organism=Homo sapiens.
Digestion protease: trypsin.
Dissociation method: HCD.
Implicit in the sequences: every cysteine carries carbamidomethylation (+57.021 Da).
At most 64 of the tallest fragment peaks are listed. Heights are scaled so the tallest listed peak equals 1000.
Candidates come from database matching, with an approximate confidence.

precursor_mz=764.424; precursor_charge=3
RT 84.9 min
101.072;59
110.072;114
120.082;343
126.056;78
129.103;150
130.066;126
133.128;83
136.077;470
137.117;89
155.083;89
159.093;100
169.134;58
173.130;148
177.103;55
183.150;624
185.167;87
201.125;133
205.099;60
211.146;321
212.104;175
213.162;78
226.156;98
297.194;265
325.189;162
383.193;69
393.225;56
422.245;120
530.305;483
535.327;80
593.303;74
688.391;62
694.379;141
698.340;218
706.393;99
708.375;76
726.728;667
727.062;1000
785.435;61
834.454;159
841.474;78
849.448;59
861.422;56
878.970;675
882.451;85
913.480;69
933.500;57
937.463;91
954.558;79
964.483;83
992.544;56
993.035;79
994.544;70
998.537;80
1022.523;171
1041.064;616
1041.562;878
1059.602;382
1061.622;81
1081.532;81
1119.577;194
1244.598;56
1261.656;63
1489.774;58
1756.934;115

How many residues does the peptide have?
22 amino acid residues.

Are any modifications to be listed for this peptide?
None to report.

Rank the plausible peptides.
{"LPPGGIPGIDLSDPKQLAEFAR": 0.99}

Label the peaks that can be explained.
immonium Q 101.07 | immonium F 120.08 | a2 183.15 | b2 211.15 | internal PGG 212.10 | internal PGGI 325.19 | internal PGID 383.19 | y3 393.23 | b5 422.25 | y9^2 530.31 | b6 535.33 | y5 593.30 | y20^3 694.38 | y6 706.39 | y21^3 726.73 | y21^3 isotope 727.06 | y7 834.45 | b17-NH3^2 841.47 | y16^2 878.97 | y19^2 992.54 | y20^2 1041.06 | y20^2 isotope 1041.56 | y9 1059.60 | y11 1261.66 | y13 1489.77 | y16 1756.93